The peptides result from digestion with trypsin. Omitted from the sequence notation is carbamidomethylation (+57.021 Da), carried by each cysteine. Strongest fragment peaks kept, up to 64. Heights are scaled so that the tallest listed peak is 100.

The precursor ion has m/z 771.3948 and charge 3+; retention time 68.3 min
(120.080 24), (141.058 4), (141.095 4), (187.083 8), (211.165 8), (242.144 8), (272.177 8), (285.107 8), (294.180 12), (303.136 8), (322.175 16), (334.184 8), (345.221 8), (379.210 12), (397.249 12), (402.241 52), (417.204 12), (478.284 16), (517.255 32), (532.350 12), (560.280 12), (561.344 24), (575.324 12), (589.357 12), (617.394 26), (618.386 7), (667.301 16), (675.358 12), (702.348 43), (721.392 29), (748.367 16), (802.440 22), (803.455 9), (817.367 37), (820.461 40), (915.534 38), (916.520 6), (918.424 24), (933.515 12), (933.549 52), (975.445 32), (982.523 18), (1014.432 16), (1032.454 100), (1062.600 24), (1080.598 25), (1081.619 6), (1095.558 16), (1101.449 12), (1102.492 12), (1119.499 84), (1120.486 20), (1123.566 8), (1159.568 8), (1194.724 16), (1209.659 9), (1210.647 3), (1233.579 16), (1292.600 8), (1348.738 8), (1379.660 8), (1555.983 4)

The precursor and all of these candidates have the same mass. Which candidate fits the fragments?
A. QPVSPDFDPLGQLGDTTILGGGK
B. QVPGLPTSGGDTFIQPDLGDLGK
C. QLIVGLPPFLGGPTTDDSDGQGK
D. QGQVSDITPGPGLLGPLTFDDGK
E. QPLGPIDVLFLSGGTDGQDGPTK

Best fit: E

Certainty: very strong, 99%
What each peak is:
- imm(F), 120.080
- b3-NH3, 322.175
- y3, 345.221
- y4, 402.241
- y7, 702.348
- b7, 721.392
- b8-H2O, 802.440
- y8, 817.367
- b8, 820.461
- b9-H2O, 915.534
- b9-NH3, 916.520
- y9, 918.424
- b9, 933.549
- y10, 975.445
- y11, 1032.454
- b10-H2O, 1062.600
- b10, 1080.598
- y12, 1119.499
- y14, 1379.660